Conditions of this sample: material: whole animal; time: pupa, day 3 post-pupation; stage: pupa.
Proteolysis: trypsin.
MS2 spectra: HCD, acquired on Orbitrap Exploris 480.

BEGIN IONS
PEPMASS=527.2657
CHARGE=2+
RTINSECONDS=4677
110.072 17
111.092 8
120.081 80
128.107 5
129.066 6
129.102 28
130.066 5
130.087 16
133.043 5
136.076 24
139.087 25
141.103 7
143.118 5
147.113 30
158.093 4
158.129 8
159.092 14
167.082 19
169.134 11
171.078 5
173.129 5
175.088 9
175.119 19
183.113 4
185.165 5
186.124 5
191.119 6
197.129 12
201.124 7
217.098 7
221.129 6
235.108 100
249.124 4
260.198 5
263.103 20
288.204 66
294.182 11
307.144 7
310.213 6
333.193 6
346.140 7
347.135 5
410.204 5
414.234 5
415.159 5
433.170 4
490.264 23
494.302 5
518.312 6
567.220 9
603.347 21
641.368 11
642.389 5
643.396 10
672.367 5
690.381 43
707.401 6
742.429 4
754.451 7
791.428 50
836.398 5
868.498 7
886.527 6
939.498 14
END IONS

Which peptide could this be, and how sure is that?
DFTSISDLR [firm]

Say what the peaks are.
120.081 → imm(F)
158.093 → y1-NH3
173.129 → internal SI-CO
175.119 → y1
183.113 → internal SI-H2O
201.124 → internal SI
221.129 → internal FT-CO
235.108 → a2
249.124 → internal FT
263.103 → b2
288.204 → y2
346.140 → b3-H2O
433.170 → b4-H2O
490.264 → y4
603.347 → y5
672.367 → y6-H2O
690.381 → y6
791.428 → y7

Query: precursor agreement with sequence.
Theory gives m/z 527.2642; the error is then +2.9 ppm.

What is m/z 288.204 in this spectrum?
m/z: 288.204 | Ion: y2 | Description: the last 2 residues (LR), charge 1+

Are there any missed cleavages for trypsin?
Count: 0.

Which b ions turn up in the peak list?
b2.